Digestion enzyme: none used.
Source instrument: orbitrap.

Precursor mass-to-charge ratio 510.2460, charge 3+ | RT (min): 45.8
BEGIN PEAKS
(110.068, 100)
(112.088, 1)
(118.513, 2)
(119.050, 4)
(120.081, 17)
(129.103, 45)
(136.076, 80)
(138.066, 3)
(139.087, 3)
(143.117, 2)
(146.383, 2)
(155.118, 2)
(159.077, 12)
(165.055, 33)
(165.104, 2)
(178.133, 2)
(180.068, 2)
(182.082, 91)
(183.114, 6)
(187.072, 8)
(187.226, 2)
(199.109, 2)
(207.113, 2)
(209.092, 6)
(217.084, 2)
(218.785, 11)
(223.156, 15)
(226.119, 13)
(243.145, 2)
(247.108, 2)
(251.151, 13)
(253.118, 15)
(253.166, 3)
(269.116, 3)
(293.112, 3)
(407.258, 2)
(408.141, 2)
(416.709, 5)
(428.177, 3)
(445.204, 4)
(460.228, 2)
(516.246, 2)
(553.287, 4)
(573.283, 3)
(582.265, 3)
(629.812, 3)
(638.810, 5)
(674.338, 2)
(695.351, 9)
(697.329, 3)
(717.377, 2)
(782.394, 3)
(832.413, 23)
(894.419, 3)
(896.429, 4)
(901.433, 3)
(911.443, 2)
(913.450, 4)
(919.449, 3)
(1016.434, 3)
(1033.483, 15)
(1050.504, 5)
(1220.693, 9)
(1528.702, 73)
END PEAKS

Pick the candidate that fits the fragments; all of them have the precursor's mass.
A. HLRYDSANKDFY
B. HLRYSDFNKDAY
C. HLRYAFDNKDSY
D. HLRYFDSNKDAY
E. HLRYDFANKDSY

D, i.e. HLRYFDSNKDAY.

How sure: confident
Ions assigned:
182.082 → y1
136.076 → imm. Y
832.413 → b6
120.081 → imm. F
253.118 → y2
223.156 → a2
1033.483 → b8
251.151 → b2
159.077 → int. DA-CO
187.072 → int. DA
416.709 → b6 2+
638.810 → b10 2+
553.287 → b4-NH3
445.204 → int. DSNK
582.265 → int. RYFD
901.433 → b7-H2O
629.812 → b10-H2O 2+
919.449 → b7
697.329 → y6
674.338 → b11 2+
717.377 → b5
407.258 → b3
243.145 → int. NK
460.228 → b7 2+
112.088 → imm. R-NH3